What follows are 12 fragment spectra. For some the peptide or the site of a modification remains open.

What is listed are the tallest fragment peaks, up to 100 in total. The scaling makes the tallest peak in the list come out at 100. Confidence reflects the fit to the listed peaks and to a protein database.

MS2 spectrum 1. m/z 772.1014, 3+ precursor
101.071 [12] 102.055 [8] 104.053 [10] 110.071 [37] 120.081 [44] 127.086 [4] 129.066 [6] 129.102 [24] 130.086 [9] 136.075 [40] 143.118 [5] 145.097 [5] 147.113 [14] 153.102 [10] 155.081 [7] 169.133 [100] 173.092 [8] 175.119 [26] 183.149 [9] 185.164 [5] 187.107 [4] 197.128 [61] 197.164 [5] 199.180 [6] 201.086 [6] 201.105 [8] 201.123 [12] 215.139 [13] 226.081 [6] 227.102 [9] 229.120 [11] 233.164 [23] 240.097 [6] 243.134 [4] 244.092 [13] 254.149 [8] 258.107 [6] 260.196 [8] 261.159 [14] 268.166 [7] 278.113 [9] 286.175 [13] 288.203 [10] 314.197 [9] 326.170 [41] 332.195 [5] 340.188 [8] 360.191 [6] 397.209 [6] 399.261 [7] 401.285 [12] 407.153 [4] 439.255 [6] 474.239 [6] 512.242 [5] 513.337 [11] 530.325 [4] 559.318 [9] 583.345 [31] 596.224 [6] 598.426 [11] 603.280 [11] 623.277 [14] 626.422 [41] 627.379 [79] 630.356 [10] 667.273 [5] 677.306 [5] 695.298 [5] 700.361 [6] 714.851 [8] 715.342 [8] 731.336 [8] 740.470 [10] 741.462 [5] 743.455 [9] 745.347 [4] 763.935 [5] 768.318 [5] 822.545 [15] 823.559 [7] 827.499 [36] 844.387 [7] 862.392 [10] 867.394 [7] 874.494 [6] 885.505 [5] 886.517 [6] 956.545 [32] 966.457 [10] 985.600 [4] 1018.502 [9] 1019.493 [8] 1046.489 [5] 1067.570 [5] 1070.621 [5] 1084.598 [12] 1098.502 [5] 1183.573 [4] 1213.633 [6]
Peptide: KVSVVIPVYNEQESLPELIR at M+2, 0.95
Explained peaks: Q immonium 101.071, E immonium 102.055, Y immonium 136.075, y1 175.119, int. VSV-18 268.166, int. VSV 286.175, y2 288.203, y5(2+) 314.197, int. LPE 340.188, int. PVY 360.191, int. SVVI 399.261, y3 401.285, int. YNE 407.153, b5 513.337, y4 530.325, a6 598.426, int. PVYNE 603.280, b6 626.422, y5 627.379, int. PVYNEQ 731.336, y6 740.470, b8 822.545, y7 827.499, y8 956.545, b9 985.600, y9-17 1067.570, y9 1084.598, y10 1213.633

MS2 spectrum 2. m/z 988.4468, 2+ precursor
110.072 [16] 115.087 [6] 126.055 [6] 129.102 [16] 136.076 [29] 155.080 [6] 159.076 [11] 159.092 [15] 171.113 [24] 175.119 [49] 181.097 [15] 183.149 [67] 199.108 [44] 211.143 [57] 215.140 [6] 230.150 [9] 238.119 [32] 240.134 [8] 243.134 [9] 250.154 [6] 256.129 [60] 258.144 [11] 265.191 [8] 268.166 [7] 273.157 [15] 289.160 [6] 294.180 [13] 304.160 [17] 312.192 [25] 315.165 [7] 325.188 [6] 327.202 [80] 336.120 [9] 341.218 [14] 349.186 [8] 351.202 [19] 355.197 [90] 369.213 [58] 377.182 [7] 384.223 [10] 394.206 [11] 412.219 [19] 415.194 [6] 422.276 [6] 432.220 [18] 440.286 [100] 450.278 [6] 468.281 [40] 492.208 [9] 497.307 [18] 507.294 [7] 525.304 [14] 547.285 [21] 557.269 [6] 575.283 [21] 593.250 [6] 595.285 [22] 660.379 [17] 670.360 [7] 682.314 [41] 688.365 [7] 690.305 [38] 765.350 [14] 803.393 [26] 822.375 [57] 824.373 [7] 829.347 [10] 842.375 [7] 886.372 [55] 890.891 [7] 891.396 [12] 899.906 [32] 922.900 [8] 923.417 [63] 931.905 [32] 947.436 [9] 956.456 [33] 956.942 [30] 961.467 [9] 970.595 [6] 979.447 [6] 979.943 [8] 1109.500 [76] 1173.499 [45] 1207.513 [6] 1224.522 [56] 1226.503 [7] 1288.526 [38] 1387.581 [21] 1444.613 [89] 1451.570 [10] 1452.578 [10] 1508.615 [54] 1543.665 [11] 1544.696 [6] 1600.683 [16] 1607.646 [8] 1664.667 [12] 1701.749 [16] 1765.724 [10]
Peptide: LPTGVGYDWTGM(ox)SYQER, 0.99
Explained peaks: Y immonium 136.076, W immonium 159.092, y1 175.119, a2 183.149, b2 211.143, int. PTG-18 238.119, int. TGV-18 240.134, int. PTG 256.129, int. TGV 258.144, b3-18 294.180, y2 304.160, b3 312.192, int. TGVG 315.165, int. GYD 336.120, a4 341.218, b4-18 351.202, int. PTGV 355.197, b4 369.213, int. GVGY 377.182, int. PTGVG 412.219, y3-17 415.194, y3 432.220, a5 440.286, b5 468.281, a6 497.307, b6-18 507.294, b6 525.304, int. PTGVGY 575.283, y4 595.285, b7-18 670.360, y5 682.314, b7 688.365, y6-64 765.350, b8 803.393, y7-64 822.375, y6 829.347, y7 886.372, y16-64(2+) 899.906, y16-18(2+) 922.900, y8-64 923.417, y16(2+) 931.905, parent-18(2+) 979.447, parent-18(2+) 13C 979.943, y9-64 1109.500, y9 1173.499, y10-64 1224.522, y10 1288.526, y11-64 1387.581, y12-64 1444.613, y12 1508.615, y15-64 1701.749

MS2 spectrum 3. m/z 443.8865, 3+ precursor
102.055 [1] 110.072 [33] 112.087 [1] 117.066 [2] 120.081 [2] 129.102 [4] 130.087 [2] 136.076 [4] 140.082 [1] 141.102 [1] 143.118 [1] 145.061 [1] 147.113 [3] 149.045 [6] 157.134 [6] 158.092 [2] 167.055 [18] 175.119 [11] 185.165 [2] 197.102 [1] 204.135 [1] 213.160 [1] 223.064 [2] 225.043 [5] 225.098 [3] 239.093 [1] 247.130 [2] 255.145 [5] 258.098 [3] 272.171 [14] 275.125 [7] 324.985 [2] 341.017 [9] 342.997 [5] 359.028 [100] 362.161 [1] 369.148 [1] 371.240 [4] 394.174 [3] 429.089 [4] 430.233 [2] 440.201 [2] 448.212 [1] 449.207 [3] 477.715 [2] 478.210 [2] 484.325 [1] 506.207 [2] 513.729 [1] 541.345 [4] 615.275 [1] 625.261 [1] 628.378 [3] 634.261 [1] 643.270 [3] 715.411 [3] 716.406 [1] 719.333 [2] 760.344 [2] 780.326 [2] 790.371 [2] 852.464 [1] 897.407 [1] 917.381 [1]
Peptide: AIFTHTDNPGEK, 0.60
Explained peaks: E immonium 102.055, H immonium 110.072, F immonium 120.081, y1-18 129.102, y1-17 130.087, y1 147.113, a2 157.134, y4 430.233, y8-18(2+) 440.201, y8(2+) 449.207, y7 760.344, y8 897.407

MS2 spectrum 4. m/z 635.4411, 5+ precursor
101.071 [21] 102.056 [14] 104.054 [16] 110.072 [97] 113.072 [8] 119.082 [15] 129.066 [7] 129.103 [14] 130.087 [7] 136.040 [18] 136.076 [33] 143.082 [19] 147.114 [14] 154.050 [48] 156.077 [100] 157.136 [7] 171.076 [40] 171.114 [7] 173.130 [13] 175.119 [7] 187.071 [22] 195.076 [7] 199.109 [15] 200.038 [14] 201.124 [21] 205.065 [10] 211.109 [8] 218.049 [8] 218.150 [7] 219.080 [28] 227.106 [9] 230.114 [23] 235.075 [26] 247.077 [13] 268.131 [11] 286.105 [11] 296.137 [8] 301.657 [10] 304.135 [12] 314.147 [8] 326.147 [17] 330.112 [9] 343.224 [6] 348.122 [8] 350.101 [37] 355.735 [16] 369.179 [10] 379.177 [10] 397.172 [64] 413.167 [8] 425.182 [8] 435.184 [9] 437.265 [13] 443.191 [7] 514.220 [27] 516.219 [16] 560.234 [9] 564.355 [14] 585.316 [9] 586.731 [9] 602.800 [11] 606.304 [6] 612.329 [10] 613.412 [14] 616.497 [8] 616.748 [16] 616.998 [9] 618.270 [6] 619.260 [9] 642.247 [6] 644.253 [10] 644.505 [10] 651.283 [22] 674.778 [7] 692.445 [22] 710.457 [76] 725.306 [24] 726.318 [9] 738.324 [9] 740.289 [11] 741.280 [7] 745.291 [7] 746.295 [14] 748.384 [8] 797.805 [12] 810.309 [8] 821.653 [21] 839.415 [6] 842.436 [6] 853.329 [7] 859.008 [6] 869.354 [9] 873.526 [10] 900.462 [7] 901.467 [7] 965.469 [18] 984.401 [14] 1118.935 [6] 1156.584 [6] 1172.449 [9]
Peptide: SM(ox)DMTQPEGEHSAHEGMEGMDMSHAESAH at M+1, 0.90; SM(ox)DMTQ(deam)PEGEHSAHEGMEGMDMSHAESAH, 0.05
Explained peaks under the best match: Q immonium 101.071, E immonium 102.056, M immonium 104.054, H immonium 110.072, y1 156.077, b2-64 171.076, b2 235.075, b3-64 286.105, y3-18 296.137, y3 314.147, y6(2+) 326.147, int. DMT-18 330.112, int. DMT 348.122, b3 350.101, int. PEGE 413.167, y4-18 425.182, y8(2+) 435.184, y4 443.191, y5 514.220, y11(2+) 586.731, y12-18(2+) 642.247, y6 651.283, y7 738.324, y14(2+) 745.291, y21(3+) 746.295, y23(3+) 821.653, y8 869.354, y9 984.401, y21(2+) 1118.935, y11 1172.449

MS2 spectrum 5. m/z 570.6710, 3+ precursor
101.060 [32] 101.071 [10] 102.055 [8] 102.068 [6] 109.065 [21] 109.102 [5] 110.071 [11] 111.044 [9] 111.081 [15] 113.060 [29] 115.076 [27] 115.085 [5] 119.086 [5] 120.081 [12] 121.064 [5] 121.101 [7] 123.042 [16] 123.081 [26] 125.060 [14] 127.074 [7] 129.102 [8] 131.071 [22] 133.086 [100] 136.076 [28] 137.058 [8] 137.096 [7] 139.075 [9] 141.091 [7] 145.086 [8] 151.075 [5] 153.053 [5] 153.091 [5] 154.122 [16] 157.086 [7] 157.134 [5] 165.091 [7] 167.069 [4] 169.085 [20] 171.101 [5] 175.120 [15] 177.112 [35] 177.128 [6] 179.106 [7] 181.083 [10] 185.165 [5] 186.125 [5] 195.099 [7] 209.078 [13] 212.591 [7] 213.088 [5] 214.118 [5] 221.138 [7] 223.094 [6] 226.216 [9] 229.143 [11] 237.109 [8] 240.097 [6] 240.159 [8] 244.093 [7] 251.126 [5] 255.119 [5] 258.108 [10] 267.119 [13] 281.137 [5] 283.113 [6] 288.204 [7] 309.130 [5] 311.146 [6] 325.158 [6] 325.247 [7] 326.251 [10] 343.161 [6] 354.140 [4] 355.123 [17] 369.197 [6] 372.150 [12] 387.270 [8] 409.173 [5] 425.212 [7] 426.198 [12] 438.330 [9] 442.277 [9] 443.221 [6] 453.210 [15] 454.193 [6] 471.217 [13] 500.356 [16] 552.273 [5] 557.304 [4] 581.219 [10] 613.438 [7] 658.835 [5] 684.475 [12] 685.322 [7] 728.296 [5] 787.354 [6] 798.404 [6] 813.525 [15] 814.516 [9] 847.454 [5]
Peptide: ATGQQAGALVEALLVLR, 0.90
Explained peaks: Q immonium 101.071, E immonium 102.055, y1 175.120, y2 288.204, y3 387.270, y4 500.356, y5 613.438, y6 684.475, b8 685.322, b9 798.404, y7 813.525

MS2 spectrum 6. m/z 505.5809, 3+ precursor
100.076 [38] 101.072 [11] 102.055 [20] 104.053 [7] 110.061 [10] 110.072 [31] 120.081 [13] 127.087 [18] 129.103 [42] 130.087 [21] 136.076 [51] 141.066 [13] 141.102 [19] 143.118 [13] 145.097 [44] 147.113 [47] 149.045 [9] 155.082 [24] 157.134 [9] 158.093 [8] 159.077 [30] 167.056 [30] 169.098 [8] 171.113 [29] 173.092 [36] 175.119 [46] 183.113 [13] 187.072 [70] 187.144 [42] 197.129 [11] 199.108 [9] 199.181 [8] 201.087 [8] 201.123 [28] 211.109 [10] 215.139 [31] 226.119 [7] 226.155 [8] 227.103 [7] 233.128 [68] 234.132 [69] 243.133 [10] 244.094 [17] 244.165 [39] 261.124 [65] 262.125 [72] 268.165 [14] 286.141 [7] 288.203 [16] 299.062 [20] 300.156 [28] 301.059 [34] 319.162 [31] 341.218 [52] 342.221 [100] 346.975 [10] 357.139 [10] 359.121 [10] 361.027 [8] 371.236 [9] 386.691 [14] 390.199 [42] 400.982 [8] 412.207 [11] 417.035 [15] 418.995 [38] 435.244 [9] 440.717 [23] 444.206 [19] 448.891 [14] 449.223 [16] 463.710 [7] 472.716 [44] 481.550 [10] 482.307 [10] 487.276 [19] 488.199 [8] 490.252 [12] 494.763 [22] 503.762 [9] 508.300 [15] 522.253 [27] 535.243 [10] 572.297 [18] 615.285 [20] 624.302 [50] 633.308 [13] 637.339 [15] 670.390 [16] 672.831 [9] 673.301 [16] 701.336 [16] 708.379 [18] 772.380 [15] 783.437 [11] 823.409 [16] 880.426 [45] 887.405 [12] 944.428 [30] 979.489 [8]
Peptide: ATLGEVGN(deam)AEHM(ox)LR, 0.98
Explained peaks: E immonium 102.055, M immonium 104.053, H immonium 110.072, a2 145.097, b2-18 155.082, y1-17 158.093, b2 173.092, y1 175.119, b3-18 268.165, y2 288.203, y6(2+) 386.691, y7-64(2+) 412.207, y3 435.244, y8-64(2+) 440.717, y7(2+) 444.206, y8-18(2+) 463.710, y8(2+) 472.716, y9-64(2+) 490.252, y4-64 508.300, y9(2+) 522.253, y4 572.297, y11(2+) 615.285, y5-64 637.339, y5 701.336, y6-64 708.379, y6 772.380, y7-64 823.409, y8-64 880.426, y7 887.405, y8 944.428

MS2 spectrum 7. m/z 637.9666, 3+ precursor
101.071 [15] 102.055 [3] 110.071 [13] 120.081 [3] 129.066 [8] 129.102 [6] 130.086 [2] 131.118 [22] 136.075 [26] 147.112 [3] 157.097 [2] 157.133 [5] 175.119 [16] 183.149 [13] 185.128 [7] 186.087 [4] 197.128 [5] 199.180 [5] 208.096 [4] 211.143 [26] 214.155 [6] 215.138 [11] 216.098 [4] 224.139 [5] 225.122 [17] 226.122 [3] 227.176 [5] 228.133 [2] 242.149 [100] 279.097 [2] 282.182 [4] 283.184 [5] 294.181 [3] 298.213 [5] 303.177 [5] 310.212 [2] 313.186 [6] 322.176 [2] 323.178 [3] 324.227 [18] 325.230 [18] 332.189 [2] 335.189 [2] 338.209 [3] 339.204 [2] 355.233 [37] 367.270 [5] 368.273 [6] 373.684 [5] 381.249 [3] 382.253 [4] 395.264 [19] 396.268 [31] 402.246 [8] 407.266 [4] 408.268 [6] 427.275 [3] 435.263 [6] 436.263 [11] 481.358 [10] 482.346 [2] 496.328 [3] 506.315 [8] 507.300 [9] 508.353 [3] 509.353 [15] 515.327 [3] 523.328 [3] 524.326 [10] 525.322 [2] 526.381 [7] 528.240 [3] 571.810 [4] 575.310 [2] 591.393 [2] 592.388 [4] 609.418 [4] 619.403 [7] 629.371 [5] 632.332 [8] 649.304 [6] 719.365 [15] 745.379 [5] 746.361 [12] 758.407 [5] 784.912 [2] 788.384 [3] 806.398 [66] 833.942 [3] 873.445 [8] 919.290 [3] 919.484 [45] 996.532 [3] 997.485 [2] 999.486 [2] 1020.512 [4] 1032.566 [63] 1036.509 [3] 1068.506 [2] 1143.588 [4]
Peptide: VGANDAYGQYDENLVQR, 0.90
Explained peaks: Q immonium 101.071, E immonium 102.055, a2 129.102, Y immonium 136.075, b2 157.097, y1 175.119, b3 228.133, y2 303.177, y3 402.246, y4 515.327, b6 528.240, y5 629.371, y6 758.407, y7 873.445, y8 1036.509

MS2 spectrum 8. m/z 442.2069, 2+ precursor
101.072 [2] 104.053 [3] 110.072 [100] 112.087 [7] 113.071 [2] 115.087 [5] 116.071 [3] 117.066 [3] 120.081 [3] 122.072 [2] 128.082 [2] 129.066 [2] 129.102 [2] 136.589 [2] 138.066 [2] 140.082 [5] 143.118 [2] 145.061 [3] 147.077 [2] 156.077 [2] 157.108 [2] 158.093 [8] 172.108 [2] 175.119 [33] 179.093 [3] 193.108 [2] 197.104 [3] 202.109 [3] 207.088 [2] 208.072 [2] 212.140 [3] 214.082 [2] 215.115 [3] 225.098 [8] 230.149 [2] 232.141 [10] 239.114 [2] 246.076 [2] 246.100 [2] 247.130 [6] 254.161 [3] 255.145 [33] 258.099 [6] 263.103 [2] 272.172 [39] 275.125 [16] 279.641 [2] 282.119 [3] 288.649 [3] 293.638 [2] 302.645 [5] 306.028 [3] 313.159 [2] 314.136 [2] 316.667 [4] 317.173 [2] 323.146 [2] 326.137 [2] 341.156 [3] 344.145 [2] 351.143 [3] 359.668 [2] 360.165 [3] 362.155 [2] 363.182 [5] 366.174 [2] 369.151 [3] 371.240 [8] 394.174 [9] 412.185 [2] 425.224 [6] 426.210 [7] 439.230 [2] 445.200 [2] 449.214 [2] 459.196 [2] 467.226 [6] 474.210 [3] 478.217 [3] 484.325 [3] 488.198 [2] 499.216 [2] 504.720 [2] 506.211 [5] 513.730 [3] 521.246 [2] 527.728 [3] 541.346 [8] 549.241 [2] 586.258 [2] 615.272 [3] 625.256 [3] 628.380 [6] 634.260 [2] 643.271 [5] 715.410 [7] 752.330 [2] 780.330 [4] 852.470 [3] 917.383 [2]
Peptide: no confident match

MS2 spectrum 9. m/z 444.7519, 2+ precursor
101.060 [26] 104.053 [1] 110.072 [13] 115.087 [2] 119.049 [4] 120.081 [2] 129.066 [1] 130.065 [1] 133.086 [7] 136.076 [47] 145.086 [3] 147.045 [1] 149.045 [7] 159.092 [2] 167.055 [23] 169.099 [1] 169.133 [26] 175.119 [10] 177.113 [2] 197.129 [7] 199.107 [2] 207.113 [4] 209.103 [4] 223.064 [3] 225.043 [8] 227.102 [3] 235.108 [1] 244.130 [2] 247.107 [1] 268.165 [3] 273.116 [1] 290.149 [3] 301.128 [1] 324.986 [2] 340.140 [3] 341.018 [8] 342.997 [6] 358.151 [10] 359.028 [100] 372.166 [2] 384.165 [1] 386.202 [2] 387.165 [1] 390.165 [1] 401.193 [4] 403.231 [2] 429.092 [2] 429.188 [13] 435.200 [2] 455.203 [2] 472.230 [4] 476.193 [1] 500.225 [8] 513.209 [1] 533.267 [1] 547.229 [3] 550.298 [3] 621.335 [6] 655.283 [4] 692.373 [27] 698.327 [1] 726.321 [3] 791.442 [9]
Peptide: PVAAFLDR, 0.99
Explained peaks: F immonium 120.081, a2 169.133, y1 175.119, b2 197.129, b3 268.165, y2 290.149, y3-17 386.202, y3 403.231, y4-17 533.267, y4 550.298, y5 621.335, y6 692.373, y7 791.442

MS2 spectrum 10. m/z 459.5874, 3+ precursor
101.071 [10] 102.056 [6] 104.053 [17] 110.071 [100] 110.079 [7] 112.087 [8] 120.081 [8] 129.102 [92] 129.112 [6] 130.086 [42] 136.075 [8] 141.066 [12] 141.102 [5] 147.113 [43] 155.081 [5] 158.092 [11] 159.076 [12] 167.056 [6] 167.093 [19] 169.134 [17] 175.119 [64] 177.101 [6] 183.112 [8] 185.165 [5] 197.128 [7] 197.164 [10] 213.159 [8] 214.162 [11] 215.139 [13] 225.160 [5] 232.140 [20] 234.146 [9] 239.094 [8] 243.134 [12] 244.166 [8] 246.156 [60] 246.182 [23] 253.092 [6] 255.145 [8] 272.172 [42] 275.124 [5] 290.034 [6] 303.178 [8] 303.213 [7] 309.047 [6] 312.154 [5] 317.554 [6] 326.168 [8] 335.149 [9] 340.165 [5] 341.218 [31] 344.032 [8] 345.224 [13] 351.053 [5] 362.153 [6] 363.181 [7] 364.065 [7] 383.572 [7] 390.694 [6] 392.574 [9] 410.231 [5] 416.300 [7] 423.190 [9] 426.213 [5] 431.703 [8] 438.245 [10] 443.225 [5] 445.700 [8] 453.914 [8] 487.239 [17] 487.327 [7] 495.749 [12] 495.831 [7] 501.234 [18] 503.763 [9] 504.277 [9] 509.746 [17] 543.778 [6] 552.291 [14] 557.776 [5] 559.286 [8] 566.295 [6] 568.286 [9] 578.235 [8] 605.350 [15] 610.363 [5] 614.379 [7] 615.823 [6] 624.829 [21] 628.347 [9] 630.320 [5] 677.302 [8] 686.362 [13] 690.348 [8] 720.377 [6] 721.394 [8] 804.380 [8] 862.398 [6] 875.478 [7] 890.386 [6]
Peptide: KLEMHQGH(cam)LVK, 0.70
Explained peaks: Q immonium 101.071, E immonium 102.056, M immonium 104.053, H immonium 110.071, y1-18 129.102, y1-17 130.086, y1 147.113, b2-17 225.160, y2 246.182, y7(2+) 438.245, parent-17(3+) 453.914, b8-17(2+) 501.234, y8(2+) 503.763, b8(2+) 509.746, b9-17(2+) 557.776, y9-18(2+) 559.286, b9(2+) 566.295, y9(2+) 568.286, y5 610.363, b10(2+) 615.823, y10(2+) 624.829, y6-17 721.394, y7 875.478

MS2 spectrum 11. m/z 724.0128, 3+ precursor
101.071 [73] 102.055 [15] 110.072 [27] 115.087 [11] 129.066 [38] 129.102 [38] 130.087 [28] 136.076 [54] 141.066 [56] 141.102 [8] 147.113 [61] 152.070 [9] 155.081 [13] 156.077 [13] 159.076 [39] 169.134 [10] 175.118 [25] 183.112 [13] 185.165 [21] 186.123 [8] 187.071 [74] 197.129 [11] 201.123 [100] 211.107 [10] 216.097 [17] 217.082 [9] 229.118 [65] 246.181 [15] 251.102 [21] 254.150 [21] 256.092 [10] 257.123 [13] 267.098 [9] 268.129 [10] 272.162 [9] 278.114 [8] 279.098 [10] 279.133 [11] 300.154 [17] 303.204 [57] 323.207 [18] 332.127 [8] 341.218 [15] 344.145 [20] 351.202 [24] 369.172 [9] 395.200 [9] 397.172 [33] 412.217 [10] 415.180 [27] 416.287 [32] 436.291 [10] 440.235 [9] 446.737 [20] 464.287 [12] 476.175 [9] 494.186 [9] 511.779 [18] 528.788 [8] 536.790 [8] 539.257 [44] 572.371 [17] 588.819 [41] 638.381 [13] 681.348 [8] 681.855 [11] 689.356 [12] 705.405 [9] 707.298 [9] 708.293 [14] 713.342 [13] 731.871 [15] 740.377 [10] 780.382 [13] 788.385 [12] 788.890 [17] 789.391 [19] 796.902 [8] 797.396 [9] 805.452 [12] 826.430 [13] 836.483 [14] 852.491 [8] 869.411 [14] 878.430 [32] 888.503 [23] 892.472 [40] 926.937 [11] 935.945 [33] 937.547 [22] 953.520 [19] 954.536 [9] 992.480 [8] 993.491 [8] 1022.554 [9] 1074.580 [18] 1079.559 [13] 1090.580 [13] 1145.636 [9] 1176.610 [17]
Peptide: none found

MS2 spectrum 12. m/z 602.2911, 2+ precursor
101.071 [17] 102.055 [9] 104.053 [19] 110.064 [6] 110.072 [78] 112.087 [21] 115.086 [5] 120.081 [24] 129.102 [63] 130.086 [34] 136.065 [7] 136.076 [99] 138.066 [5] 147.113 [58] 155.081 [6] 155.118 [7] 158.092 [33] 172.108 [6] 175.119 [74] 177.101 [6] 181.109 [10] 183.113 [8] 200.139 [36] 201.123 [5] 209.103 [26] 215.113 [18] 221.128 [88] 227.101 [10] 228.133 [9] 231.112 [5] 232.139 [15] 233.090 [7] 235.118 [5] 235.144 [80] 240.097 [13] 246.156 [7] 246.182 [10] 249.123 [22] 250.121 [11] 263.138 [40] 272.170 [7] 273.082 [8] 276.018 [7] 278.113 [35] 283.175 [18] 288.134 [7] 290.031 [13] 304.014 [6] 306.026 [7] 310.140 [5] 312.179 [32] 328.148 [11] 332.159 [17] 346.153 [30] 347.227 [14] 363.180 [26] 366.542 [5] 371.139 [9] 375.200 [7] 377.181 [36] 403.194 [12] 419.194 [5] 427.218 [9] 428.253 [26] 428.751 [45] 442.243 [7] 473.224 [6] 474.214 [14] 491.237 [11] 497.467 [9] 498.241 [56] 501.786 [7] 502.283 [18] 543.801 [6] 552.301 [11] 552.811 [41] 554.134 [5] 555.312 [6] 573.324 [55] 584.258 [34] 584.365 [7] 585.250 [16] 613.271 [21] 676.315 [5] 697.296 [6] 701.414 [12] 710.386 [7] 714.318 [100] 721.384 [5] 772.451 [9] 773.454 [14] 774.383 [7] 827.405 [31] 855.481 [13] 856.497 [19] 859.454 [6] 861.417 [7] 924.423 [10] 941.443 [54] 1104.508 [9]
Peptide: VYNITN(deam)GEHR, 0.99
Explained peaks: E immonium 102.055, H immonium 110.072, R-17 immonium 112.087, Y immonium 136.076, y1-17 158.092, y1 175.119, a2 235.144, b2 263.138, y2 312.179, b3 377.181, y4 498.241, y5 613.271, y6-17 697.296, y6 714.318, y7 827.405, y8-17 924.423, y8 941.443, y9 1104.508

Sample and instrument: For digestion, trypsin was used. MS2 spectra: HCD, acquired on Q Exactive HF.